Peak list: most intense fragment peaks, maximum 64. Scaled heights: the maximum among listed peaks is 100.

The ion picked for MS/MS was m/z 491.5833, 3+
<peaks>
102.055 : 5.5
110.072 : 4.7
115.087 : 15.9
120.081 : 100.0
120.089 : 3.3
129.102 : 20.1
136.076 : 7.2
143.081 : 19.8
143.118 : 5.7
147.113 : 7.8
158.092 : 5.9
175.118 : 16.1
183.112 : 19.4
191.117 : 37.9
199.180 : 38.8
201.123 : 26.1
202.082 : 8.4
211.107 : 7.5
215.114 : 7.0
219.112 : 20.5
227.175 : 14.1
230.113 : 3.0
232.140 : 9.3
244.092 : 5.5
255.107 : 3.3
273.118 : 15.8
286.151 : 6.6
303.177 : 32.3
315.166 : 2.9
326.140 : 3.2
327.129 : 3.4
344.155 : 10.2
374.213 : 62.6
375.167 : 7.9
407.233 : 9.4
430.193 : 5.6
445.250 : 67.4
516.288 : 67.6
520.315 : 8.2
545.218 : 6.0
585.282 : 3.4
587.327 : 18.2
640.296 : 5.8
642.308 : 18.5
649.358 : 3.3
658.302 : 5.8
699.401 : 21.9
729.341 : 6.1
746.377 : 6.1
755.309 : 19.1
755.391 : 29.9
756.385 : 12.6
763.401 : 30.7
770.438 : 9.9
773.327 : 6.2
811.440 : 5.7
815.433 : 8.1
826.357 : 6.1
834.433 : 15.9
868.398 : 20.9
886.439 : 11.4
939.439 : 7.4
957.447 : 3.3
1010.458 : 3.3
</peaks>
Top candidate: EVDDKADLAAAAAGR
Certainty: 0.99
Mods: none; Molecular formula: C60H101N19O24; Theoretical neutral mass: 1471.7267 Da; Matched intensity: 43%; Backbone bonds with an ion: 9 of 14; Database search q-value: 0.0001; Protein match: Protein translocase subunit SecD (secD, Q9KTY7); Residues: 285-299; Observed mass: 1471.728 Da; Order not fixed by the main ion series: E1-A6
Assigned peaks:
m/z 516.288: y6
m/z 445.250: y5
m/z 374.213: y4
m/z 303.177: y3
m/z 201.123: a2
m/z 868.398: b8-H2O
m/z 143.081: int(AA)
m/z 587.327: y7
m/z 175.118: y1
m/z 115.087: int(AA-CO)
m/z 232.140: y2
m/z 815.433: y9
m/z 211.107: b2-H2O
m/z 939.439: b9-H2O
m/z 215.114: y2-NH3
m/z 286.151: y3-NH3
m/z 773.327: b7
m/z 158.092: y1-NH3
m/z 658.302: b6
m/z 640.296: b6-H2O
m/z 430.193: int(DDKA)
m/z 102.055: a1
m/z 957.447: b9
m/z 315.166: int(DKA)

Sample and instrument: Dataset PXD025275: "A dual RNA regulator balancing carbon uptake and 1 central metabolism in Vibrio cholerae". Source species: Vibrio cholerae O1 biovar El Tor str. N16961. Anti-FLAG co-immunoprecipitation from mid-log LB cultures; SP3 cleanup, reduction, alkylation, trypsin digestion; nanoLC on Acclaim PepMap C18 (50 cm) coupled to Q Exactive Plus; Proteome Discoverer SequestHT search. The digestion used trypsin. How were the spectra acquired? On Q Exactive Plus, using HCD.